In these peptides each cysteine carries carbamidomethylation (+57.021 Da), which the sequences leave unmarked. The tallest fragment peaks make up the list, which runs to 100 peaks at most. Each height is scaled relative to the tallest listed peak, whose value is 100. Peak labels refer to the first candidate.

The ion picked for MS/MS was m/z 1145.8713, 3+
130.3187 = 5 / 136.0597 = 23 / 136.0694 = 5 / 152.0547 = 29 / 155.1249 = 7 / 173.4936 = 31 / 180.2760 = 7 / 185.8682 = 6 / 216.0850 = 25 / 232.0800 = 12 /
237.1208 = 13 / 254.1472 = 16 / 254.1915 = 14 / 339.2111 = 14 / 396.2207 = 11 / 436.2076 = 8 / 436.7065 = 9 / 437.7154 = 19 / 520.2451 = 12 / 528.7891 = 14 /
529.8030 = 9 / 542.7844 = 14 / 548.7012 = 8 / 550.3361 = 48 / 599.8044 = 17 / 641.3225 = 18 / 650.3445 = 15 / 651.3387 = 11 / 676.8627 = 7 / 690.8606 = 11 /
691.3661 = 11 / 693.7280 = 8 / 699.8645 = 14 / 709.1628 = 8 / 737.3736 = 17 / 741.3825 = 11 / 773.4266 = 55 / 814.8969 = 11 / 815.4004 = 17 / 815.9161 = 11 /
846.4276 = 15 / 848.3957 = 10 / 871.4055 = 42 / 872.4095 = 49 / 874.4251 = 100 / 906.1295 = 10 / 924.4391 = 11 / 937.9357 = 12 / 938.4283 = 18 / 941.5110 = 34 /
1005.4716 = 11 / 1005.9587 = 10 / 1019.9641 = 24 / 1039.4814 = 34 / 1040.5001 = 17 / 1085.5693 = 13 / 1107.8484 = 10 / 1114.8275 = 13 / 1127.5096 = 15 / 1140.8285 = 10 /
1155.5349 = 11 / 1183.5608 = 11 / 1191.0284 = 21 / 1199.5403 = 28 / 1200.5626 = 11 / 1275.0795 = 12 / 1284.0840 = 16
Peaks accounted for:
y(1)+	155.1249
b(2)-NH3+	237.1208
b(2)+	254.1472
y(2)+	254.1915
int. PAQV	396.2207
y(8)++	436.2076
b(8)++	437.7154
y(10)++	520.2451
b(10)++	542.7844
y(5)+	550.3361
b(11)++	599.8044
b(12)-H2O++	641.3225
b(6)+	650.3445
b(6)+ 13C	651.3387
b(13)-H2O++	690.8606
b(13)-NH3++	691.3661
b(13)++	699.8645
b(7)+	737.3736
b(14)-H2O++	741.3825
y(8)-H3PO4+	773.4266
b(15)++	814.8969
b(15)++ 13C	815.4004
a(8)+	846.4276
y(8)+	871.4055
b(16)++	872.4095
b(8)+	874.4251
y(9)-H2O+	924.4391
b(17)++	937.9357
b(17)++ 13C	938.4283
y(10)-H3PO4+	941.5110
y(20)-H3PO4++	1019.9641
y(10)+	1039.4814
y(10)+ 13C	1040.5001
y(12)-H3PO4+	1085.5693
y(22)-H3PO4++	1127.5096
b(21)++	1155.5349
y(12)+	1183.5608
Peptide call: SR(+10.01)PEAVSHPLNTVTEDMYTNGSPAPGS(+79.97)PAQVK(+8.01)
Reliability: 99%
Molecular formula: C130[13C]12H226N35[15N]6O53PS; Precursor error: -0.3 ppm; Bonds covered: 17 of 31; Source protein: 55 kDa erythrocyte membrane protein (MPP1, Q00013); Residues: 31-62; Species: Homo sapiens

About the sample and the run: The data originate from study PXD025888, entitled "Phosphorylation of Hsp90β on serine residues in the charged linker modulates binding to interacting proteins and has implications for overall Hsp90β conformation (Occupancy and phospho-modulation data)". The sample derives from Homo sapiens. Measurements were performed with Orbitrap Fusion as the instrument.